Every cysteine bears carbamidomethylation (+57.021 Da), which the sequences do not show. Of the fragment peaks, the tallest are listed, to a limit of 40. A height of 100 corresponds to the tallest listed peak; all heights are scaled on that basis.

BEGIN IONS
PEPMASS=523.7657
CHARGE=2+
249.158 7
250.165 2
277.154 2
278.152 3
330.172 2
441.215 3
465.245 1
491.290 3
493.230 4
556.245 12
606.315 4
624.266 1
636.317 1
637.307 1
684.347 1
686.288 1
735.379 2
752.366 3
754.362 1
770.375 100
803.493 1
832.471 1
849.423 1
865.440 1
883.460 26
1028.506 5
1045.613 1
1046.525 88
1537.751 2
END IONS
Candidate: YIK[hydroxyisobutyryl]DYMK (prob. 90%)
Modified residues: hydroxyisobutyrylation on K3; Formula: C49H75N9O14S; Calculated monoisotopic mass: 1045.5154 Da; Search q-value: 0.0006; Protein match: Translationally-controlled tumor protein (Tpt1, P63028); Species: Mus musculus; Neutral mass: 1045.517 Da; Order not shown by the fragments: M6-K7
Assignments: y5 at 770.375 | precursor at 1046.525 | y6 at 883.460 | y4 at 556.245 | a2 at 249.158 | K[hydroxyisobutyryl]DY internal at 493.230 | b4 at 606.315 | b3 at 491.290 | y2 at 278.152 | y3 at 441.215 | y5-H2O at 752.366 | b2 at 277.154 | K[hydroxyisobutyryl]DYM internal at 624.266 | y6-H2O at 865.440

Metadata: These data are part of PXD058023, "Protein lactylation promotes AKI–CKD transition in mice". The analysed material came from Mus musculus. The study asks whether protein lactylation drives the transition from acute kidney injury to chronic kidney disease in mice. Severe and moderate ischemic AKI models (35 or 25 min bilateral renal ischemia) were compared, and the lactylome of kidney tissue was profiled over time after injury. Sample details: material: kidney. Enzyme used for proteolysis: trypsin. Spectra were acquired on timsTOF Pro. Peaks come from MaxQuant's processed lists, in which most multiply charged fragments are given as 1+.